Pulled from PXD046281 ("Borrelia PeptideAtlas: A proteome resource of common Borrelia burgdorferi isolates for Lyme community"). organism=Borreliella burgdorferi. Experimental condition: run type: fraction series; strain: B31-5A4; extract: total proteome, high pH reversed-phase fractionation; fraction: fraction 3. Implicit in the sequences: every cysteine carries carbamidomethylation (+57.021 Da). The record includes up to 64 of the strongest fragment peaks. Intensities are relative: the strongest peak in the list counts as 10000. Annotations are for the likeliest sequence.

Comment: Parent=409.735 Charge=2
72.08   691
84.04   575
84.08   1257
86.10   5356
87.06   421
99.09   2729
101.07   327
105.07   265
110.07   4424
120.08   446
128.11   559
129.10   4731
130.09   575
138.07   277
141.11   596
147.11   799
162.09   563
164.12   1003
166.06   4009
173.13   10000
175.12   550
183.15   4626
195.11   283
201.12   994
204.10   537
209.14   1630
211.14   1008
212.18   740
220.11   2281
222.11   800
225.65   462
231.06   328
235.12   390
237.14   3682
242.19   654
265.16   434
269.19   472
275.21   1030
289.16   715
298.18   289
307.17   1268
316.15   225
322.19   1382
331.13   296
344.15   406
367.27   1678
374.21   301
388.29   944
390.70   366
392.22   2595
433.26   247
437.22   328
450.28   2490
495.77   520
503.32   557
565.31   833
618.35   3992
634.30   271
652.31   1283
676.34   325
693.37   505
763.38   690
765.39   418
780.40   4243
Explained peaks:
147.11	y1
275.21	y2
388.29	y3
503.32	y4
618.35	y5
201.12	b2
316.15	b3
129.10	y1-18
130.09	y1-17
173.13	a2
344.15	internal LDN[Deamidated]
84.08	K-17 immonium
86.10	L/I immonium
Rank 1: SLDN[Deamidated]LKK (99%)
Elemental formula: C35H63N9O13; Order taken from the database: S1-L2